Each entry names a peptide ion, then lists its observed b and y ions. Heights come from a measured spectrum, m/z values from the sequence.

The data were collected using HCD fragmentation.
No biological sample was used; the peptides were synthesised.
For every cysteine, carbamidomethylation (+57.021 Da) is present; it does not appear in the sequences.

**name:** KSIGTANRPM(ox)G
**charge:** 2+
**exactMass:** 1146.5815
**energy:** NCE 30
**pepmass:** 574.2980
# MZ, height, Annotation
216.134, 289, b2
320.127, 133, y3
329.218, 155, b3
476.229, 100, y4
590.271, 144, y5
661.309, 266, y6
762.356, 244, y7
819.378, 999, y8
932.462, 655, y9
1019.494, 966, y10
$$$$

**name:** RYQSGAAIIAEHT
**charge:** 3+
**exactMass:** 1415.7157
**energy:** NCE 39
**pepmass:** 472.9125
# MZ, height, Annotation
120.066, 40, y1
129.066, 20, y2 2+
224.619, 40, b3 2+
257.124, 999, y2
285.648, 20, y5 2+
296.646, 40, b5 2+
320.172, 140, b2
332.164, 30, b6 2+
386.167, 200, y3
448.230, 120, b3
457.204, 559, y4
535.262, 70, b4
570.288, 420, y5
592.284, 689, b5
663.321, 829, b6
683.372, 70, y6
734.358, 889, b7
754.409, 20, y7
847.442, 130, b8
$$$$

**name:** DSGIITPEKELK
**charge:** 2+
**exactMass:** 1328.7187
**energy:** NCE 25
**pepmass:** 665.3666
# MZ, height, Annotation
147.113, 150, y1
203.066, 40, b2
260.088, 470, b3
260.197, 370, y2
372.219, 30, y6 2+
373.172, 829, b4
389.239, 30, y3
422.742, 30, y7 2+
479.284, 150, y8 2+
486.256, 240, b5
517.334, 80, y4
535.772, 20, b10 2+
535.826, 130, y9 2+
564.337, 360, y10 2+
587.304, 150, b6
592.314, 10, b11 2+
607.853, 430, y11 2+
646.377, 20, y5
743.430, 689, y6
813.399, 20, b8
844.477, 849, y7
957.562, 999, y8
1070.536, 240, b10
1070.646, 20, y9
1127.667, 50, y10
1183.620, 120, b11
$$$$

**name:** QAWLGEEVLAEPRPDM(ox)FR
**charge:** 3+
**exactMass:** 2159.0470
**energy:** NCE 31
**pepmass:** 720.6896
# MZ, height, Annotation
175.119, 140, y1
200.103, 210, b2
341.155, 60, y5 2+
386.182, 230, b3
467.732, 250, y7 2+
469.223, 110, y3
499.266, 30, b4
532.253, 30, y8 2+
567.772, 60, y9 2+
624.314, 120, y10 2+
673.848, 110, y11 2+
738.369, 160, y12 2+
802.891, 120, y13 2+
831.401, 999, y14 2+
887.943, 420, y15 2+
913.441, 20, b8
934.456, 30, y7
980.983, 270, y16 2+
1016.501, 30, y17 2+
$$$$

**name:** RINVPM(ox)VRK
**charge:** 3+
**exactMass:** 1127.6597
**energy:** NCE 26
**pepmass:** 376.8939
# MZ, height, Annotation
147.113, 20, y1
192.621, 10, b3 2+
270.192, 80, b2
290.682, 30, b5 2+
303.214, 20, y2
323.689, 440, y5 2+
373.223, 10, y6 2+
384.235, 999, b3
402.282, 110, y3
483.304, 450, b4
491.784, 30, b8 2+
549.318, 150, y4
646.370, 470, y5
$$$$

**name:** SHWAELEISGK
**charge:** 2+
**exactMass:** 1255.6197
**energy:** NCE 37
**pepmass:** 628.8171
# MZ, height, Annotation
147.113, 90, y1
204.134, 160, y2
225.098, 999, b2
291.166, 300, y3
404.250, 160, y4
411.178, 220, b3
482.215, 50, b4
533.293, 70, y5
585.301, 20, y10 2+
611.257, 90, b5
646.377, 60, y6
724.341, 50, b6
775.420, 50, y7
846.457, 110, y8
853.384, 60, b7
1032.536, 100, y9
$$$$

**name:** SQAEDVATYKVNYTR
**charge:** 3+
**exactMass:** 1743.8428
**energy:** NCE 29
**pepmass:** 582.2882
# MZ, height, Annotation
175.119, 30, y1
216.098, 400, b2
276.167, 10, y2
287.135, 60, b3
390.722, 30, y6 2+
416.178, 10, b4
439.230, 20, y3
472.253, 20, y7 2+
522.777, 80, y8 2+
553.273, 110, y4
558.296, 170, y9 2+
607.830, 160, y10 2+
652.341, 150, y5
665.344, 200, y11 2+
729.865, 250, y12 2+
765.383, 999, y13 2+
780.436, 140, y6
943.500, 130, y7
1044.547, 140, y8
1115.584, 120, y9
1214.653, 10, y10
1329.680, 20, y11
$$$$

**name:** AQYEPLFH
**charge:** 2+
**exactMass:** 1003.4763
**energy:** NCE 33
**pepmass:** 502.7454
# MZ, height, Annotation
156.077, 999, y1
200.103, 659, b2
257.145, 30, y4 2+
303.145, 569, y2
363.166, 50, b3
416.229, 90, y3
513.282, 989, y4
642.325, 80, y5
805.388, 280, y6
$$$$

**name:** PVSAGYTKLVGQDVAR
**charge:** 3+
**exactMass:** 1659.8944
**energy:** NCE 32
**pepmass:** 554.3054
# MZ, height, Annotation
175.119, 90, y1
197.128, 430, b2
246.156, 40, y2
284.160, 140, b3
345.224, 170, y3
355.198, 40, b4
402.716, 20, b8 2+
412.219, 20, b5
459.258, 50, b9 2+
460.251, 80, y4
493.293, 80, y9 2+
508.792, 10, b10 2+
543.817, 90, y10 2+
575.282, 40, b6
588.310, 60, y5
625.349, 40, y11 2+
645.331, 609, y6
653.859, 170, y12 2+
676.330, 30, b7
689.378, 130, y13 2+
732.894, 999, y14 2+
744.400, 430, y7
782.428, 230, y15 2+
804.425, 30, b8
857.484, 270, y8
917.509, 10, b9
985.579, 80, y9
1086.627, 70, y10
$$$$

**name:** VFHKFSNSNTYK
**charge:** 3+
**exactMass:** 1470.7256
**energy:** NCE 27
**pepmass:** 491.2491
# MZ, height, Annotation
147.113, 80, y1
247.144, 90, b2
310.176, 40, y2
373.703, 10, b6 2+
384.203, 40, b3
411.224, 30, y3
474.240, 20, b8 2+
525.267, 40, y4
531.262, 20, b9 2+
544.772, 140, y9 2+
581.786, 30, b10 2+
612.299, 90, y5
613.302, 999, y10 2+
686.836, 410, y11 2+
726.342, 40, y6
746.398, 10, b6
813.374, 60, y7
960.442, 160, y8
1088.537, 70, y9
$$$$

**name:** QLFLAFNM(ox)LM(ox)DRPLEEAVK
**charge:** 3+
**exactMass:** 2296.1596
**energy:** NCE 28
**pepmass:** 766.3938
# MZ, height, Annotation
147.113, 141, y1
242.150, 489, b2
246.181, 87, y2
317.218, 87, y3
389.218, 445, b3
446.261, 87, y4
471.274, 11, y8 2+
502.302, 54, b4
573.340, 33, b5
575.304, 11, y5
602.306, 54, y10 2+
658.848, 22, y11 2+
732.365, 87, y12 2+
785.440, 65, y7
789.387, 326, y13 2+
834.451, 65, b7
862.921, 760, y14 2+
898.440, 999, y15 2+
941.541, 65, y8
954.982, 510, y16 2+
1028.516, 695, y17 2+
1085.058, 22, y18 2+
$$$$

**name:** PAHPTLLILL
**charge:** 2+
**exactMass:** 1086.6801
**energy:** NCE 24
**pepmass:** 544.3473
# MZ, height, Annotation
132.102, 100, y1
245.186, 430, y2
306.156, 20, b3
358.270, 20, y3
365.716, 90, b7 2+
422.258, 320, b8 2+
478.800, 220, b9 2+
617.341, 40, b6
730.425, 310, b7
843.509, 999, b8
956.593, 200, b9
$$$$

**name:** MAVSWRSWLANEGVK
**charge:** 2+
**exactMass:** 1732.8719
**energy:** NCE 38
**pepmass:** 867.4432
# MZ, height, Annotation
147.113, 999, y1
203.085, 889, b2
246.181, 200, y2
302.153, 140, b3
303.203, 569, y3
389.185, 80, b4
432.245, 160, y4
546.288, 180, y5
575.265, 50, b5
617.325, 220, y6
730.409, 100, y7
731.366, 170, b6
818.398, 130, b7
916.489, 50, y8
1004.477, 280, b8
1117.561, 380, b9
1188.598, 390, b10
1302.641, 280, b11
1431.684, 150, b12
1432.733, 280, y12
1488.705, 300, b13
$$$$